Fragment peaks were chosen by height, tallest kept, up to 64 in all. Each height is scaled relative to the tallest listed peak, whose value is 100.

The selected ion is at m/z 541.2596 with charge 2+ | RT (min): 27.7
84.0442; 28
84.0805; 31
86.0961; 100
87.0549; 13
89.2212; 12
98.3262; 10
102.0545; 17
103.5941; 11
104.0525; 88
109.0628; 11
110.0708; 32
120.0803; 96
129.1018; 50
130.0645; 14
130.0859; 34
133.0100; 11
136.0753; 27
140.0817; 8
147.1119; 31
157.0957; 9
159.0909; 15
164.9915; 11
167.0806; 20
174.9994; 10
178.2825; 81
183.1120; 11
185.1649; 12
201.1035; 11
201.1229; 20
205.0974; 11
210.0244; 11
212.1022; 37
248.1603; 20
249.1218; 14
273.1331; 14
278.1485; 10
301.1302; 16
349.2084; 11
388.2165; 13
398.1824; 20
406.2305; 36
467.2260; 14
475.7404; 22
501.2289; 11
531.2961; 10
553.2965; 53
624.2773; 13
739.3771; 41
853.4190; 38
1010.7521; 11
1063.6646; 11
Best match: MPNWFGTTK
Assignment confidence: 0.99
Alternatives: none
Explained intensity: 57%
Bonds covered: 8 of 8
Observed mass: 1080.505 Da
Ion assignments:
* 84.08 = K-NH3 immonium
* 87.05 = N immonium
* 104.05 = M immonium
* 120.08 = F immonium
* 129.10 = y1-H2O
* 130.09 = y1-NH3
* 147.11 = y1
* 159.09 = W immonium
* 201.10 = a2
* 205.10 = int FG
* 212.10 = int PN
* 248.16 = y2
* 273.13 = int NW-CO
* 301.13 = int NW
* 349.21 = y3
* 388.22 = y4-H2O
* 398.18 = int PNW
* 406.23 = y4
* 467.23 = y8-NH3 2+
* 475.74 = y8 2+
* 553.30 = y5
* 739.38 = y6
* 853.42 = y7

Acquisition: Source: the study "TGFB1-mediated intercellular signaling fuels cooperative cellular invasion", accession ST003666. The analysed material came from Homo sapiens. Conditioned media from leader and follower cultures; label-free LC-MS/MS proteomics on Orbitrap Fusion Lumos, searched against human UniProtKB/Swiss-Prot. Recorded for this sample: material: conditioned medium; strain: follower subpopulation. Proteins were digested with trypsin. Acquired on Thermo Orbitrap Fusion Lumos Tribrid with HCD.